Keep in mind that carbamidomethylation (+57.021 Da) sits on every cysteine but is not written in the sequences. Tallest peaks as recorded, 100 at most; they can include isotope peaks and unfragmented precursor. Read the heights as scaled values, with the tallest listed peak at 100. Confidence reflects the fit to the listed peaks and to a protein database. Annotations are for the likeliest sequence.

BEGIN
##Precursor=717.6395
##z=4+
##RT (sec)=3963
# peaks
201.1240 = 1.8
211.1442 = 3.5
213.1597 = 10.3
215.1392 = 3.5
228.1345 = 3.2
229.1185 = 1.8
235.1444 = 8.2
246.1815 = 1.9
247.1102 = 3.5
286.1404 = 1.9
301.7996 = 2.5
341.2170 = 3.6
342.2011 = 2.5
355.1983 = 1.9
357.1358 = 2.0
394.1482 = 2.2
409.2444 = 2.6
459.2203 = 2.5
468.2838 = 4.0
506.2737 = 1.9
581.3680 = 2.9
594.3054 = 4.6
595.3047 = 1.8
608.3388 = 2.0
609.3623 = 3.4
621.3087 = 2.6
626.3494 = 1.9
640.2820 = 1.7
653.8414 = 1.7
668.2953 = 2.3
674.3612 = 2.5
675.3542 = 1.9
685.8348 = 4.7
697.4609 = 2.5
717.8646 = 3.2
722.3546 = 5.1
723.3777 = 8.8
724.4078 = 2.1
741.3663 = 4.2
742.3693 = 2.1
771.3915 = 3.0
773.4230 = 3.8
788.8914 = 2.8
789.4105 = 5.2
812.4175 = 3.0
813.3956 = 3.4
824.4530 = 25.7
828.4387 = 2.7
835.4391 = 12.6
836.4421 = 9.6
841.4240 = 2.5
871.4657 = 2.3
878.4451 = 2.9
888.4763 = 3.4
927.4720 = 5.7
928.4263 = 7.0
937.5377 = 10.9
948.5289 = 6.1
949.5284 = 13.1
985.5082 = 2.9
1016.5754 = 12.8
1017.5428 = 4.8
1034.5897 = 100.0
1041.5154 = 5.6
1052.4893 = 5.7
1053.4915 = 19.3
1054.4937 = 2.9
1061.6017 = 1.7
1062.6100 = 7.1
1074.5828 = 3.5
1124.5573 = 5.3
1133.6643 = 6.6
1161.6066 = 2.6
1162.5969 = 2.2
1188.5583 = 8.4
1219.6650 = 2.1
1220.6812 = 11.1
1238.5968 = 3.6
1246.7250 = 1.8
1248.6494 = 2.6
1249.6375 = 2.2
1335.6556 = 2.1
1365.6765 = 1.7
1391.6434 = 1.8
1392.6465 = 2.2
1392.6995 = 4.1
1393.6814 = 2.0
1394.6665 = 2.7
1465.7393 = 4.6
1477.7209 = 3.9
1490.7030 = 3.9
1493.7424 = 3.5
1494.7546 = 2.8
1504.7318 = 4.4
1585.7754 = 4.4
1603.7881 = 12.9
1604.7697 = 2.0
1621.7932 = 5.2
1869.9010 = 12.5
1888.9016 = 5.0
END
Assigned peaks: y2 +VK at 246.1815 | y3 +Y at 409.2444 | y5 +SL at 609.3623 | y7 +TN at 824.4530 | y8 +L at 937.5377 | y9 +P at 1034.5897 | y10 +V at 1133.6643 | y11 +L at 1246.7250 | b2 +IV at 213.1597 | b3 +Q at 341.2170 | b13 at 1393.6814 | b15 +DI at 1621.7932 | y9-H2O at 1016.5754 | b14-H2O at 1490.7030 | b15-H2O at 1603.7881 | b15-NH3 at 1604.7697 | internal-DIL at 342.2011 | internal-PLTNSL at 626.3494
Proposed peptide: IVQTGSSSFDDKKDILVPLTNSLYVK
Assignment confidence: 0.90
Could also be: n/a
Modified residues: none | Calculated mass: 2866.5328 Da | Precursor error: -1.4 ppm | Intensity explained: 38% | Bond coverage: 11 of 25 | Taxon: Sordaria macrospora | Precursor neutral mass: 2866.529 Da

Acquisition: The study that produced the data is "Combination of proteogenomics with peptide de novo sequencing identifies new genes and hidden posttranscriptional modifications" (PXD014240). Taxon: Sordaria macrospora. Digestion of the proteins employed trypsin.